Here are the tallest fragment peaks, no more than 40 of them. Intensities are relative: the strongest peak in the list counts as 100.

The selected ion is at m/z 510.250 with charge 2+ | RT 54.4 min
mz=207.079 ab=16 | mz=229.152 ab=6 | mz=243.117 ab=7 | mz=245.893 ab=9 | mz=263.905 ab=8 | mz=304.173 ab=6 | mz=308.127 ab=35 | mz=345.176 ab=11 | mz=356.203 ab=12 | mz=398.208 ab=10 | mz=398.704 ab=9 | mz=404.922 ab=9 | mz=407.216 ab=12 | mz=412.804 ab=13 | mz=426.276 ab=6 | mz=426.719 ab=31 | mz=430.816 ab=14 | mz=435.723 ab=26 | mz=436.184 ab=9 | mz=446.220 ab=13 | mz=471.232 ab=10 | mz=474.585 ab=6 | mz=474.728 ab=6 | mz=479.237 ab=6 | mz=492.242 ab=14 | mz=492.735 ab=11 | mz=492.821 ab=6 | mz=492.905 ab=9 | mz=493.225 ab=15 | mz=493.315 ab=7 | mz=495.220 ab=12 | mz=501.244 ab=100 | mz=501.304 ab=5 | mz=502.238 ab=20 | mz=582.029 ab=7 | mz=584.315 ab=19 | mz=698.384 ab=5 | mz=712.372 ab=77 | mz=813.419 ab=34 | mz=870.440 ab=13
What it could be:
#1 AGADRLQTGM: 0.99
Elemental formula: C40H70N14O15S
Monoisotopic mass: 1018.4866 Da
Bond coverage: 7 of 9
Peak annotations: y2 (207.079), y3 (308.127), b8-H2O++ (398.208), b8-NH3++ (398.704), b8++ (407.216), b9-H2O++ (426.719), b9++ (435.723), y4 (436.184), y8++ (446.220), b5 (471.232), y9++ (474.728), prec-H2O++ (501.244), b6 (584.315), b7 (712.372), b8 (813.419), b9 (870.440)

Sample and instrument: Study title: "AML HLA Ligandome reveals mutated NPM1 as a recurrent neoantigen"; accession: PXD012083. Sampled organism(s): Homo sapiens. Conditions of this sample: material: peripheral blood mononuclear cells; clinical group: acute myeloid leukemia; extract: HLA-bound peptides (immunoprecipitation). Peptides analyzed as is, no protease digest. The fragments were produced by CID.